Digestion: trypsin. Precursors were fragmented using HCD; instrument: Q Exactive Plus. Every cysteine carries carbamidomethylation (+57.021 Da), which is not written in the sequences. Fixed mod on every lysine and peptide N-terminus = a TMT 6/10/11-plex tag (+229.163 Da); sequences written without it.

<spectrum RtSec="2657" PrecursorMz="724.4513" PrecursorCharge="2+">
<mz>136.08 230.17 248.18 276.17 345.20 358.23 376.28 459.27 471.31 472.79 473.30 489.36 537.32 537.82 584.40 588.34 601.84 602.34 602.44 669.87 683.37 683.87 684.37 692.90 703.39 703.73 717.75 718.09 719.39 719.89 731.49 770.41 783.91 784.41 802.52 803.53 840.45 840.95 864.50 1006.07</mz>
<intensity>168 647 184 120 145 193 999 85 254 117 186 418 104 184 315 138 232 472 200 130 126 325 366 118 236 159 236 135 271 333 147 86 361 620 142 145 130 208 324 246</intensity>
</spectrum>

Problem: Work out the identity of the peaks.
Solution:
- y1, 376.28
- y5, 864.50
- b1, 358.23
- b2, 471.31
- b3, 584.40
- y2-H2O, 473.30
- Imm-Y, 136.08
- tag ion, 230.17

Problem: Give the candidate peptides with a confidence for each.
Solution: QLLPIYDK - 0.90

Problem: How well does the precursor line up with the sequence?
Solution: Since the calculated m/z is 724.4499, the error works out to +2.0 ppm.